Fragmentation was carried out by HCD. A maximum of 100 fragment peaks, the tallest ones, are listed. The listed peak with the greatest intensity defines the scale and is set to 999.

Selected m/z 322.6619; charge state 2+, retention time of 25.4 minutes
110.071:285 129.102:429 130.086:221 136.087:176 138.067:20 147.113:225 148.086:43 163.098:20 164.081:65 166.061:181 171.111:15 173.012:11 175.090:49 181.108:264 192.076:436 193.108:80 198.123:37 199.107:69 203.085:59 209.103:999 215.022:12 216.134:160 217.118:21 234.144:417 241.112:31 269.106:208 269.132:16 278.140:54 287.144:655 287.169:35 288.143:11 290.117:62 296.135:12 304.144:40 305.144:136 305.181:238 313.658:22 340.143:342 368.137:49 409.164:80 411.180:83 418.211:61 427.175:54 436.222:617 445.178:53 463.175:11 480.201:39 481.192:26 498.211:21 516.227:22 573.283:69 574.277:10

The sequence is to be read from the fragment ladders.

The neutral mass is 643.309 Da for the 2+ precursor at m/z 322.6619.

y series, read from the C-terminus, beginning at water plus a proton (19.018):
y1 147.113: +128.095 = K
y2 234.144: +87.031 = S
y3 305.181: +71.037 = A
y4 436.222: +131.041 = M
y5 573.283: +137.061 = H
From the last y ion to the intact peptide (MH+): 71.03 = A

b series, read from the N-terminus, starting from a proton (1.007):
b2 209.103: +208.096 = a gap that could be A + H
b3 340.143: +131.040 = M
b4 411.180: +71.037 = A
b5 498.211: +87.031 = S
Whole peptide (MH+, less water) minus the last b ion: 128.09 = K

The spectrum is assigned to AHMASK, calculated mass 643.311 Da.

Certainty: confident
Assignments:
* 110.071 = Imm-H
* 129.102 = y(1)-H2O+
* 130.086 = y(1)-NH3+
* 147.113 = y(1)+
* 175.090 = internal-MA-CO
* 181.108 = a(2)+
* 203.085 = internal-MA
* 209.103 = b(2)+
* 216.134 = y(2)-H2O+
* 217.118 = y(2)-NH3+
* 234.144 = y(2)+
* 241.112 = internal-HM-CO
* 269.106 = internal-HM
* 278.140 = y(5)-H2O++
* 287.144 = y(5)++
* 287.169 = y(3)-H2O+
* 290.117 = internal-MAS
* 305.181 = y(3)+
* 313.658 = precursor-H2O++
* 340.143 = b(3)+
* 411.180 = b(4)+
* 418.211 = y(4)-H2O+
* 427.175 = internal-HMAS
* 436.222 = y(4)+
* 480.201 = b(5)-H2O+
* 498.211 = b(5)+
* 573.283 = y(5)+